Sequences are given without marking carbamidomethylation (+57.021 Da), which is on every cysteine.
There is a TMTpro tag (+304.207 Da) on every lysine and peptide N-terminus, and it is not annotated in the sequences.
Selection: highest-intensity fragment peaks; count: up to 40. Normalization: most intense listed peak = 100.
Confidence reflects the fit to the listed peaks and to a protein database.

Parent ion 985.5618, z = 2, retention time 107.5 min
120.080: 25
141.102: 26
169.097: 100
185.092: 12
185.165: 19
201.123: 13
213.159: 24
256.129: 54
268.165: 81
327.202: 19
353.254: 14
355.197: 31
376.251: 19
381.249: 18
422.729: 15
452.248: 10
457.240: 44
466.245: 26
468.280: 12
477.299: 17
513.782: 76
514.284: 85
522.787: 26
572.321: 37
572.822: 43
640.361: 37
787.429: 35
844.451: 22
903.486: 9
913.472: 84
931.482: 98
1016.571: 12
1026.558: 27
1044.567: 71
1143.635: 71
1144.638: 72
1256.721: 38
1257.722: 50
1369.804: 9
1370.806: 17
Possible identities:
1. ATYFGSIVLLSPAVID	99%
Molecular formula: C87[13C]7H149N17[15N]2O26
Intensity explained: 77%
Cleavages seen: 11 of 15
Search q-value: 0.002
From protein: Phospholipid transfer protein (PLTP, P55058)
Stretches of unproven order: P12-D16
Assignments: 120.080 Imm-F, 141.102 int. PA-CO, 169.097 int. PA, 185.092 int. SP, 185.165 int. IV-CO, 201.123 int. SI, 213.159 int. IV, 256.129 int. SPA, 268.165 int. PAV, 355.197 int. SPAV, 376.251 b1, 381.249 int. PAVI, 477.299 b2, 514.284 y5, 640.361 b3, 787.429 b4, 844.451 b5, 903.486 a6, 913.472 b6-H2O, 931.482 b6, 1016.571 a7, 1026.558 b7-H2O, 1044.567 b7, 1143.635 b8, 1144.638 b8 M+1, 1256.721 b9, 1257.722 b9 M+1, 1369.804 b10

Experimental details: Species: Homo sapiens. Digestion enzyme: trypsin. Spectra from Orbitrap Exploris 480, fragmentation method HCD.